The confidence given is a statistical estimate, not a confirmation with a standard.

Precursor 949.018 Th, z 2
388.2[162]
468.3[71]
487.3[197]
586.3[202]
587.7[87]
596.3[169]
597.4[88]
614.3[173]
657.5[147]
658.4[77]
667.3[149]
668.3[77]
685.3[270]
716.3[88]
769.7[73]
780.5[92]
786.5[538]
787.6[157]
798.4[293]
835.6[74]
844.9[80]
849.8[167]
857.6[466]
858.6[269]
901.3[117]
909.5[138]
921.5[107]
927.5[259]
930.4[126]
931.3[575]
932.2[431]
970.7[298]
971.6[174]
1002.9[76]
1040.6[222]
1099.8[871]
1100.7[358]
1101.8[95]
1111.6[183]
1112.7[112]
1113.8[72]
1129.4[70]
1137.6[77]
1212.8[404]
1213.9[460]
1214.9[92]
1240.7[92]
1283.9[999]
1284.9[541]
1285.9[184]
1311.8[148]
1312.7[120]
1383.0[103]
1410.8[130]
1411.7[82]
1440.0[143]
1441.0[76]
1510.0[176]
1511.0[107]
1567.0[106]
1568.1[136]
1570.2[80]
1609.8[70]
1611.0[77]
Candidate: EAQEGVAIEIAEAVVGALK 0.99
Molecular formula: C83H141N21O29
Bonds covered: 13 of 18
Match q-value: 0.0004
Peak assignments:
* 1283.9 = y13
* 1099.8 = y11
* 1284.9 = y13 isotope
* 786.5 = y8
* 857.6 = y9
* 1212.8 = y12
* 1100.7 = y11 isotope
* 970.7 = y10
* 798.4 = b8
* 685.3 = b7
* 858.6 = y9 isotope
* 927.5 = b9
* 1040.6 = b10
* 586.3 = a6 or y6
* 487.3 = y5 or a5
* 1111.6 = b11
* 971.6 = y10 isotope
* 614.3 = b6
* 596.3 = b6-H2O
* 388.2 = y4
* 787.6 = y8 isotope
* 667.3 = b7-H2O
* 1311.8 = b13
* 657.5 = y7
* 1440.0 = y15
* 909.5 = b9-H2O
* 1410.8 = b14
* 1312.7 = b13 isotope
* 1112.7 = b11 isotope
* 1567.0 = b16
* 1383.0 = y14
* 1240.7 = b12
* 780.5 = b8-H2O
* 1411.7 = b14 isotope
* 658.4 = y7 isotope
* 1441.0 = y15 isotope
* 1609.8 = a17

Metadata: Origin (species): Populus tremula x Populus alba. Recorded for this sample: strain: INRA 717-1B4; material: leaf; extract: chitin bead affinity pull-down, SDS-PAGE gel slice in-gel tryptic digest. For digestion, trypsin was used. Instrument: LTQ Orbitrap Velos. Fragments were measured at unit resolution, so match them within 0.5 m/z.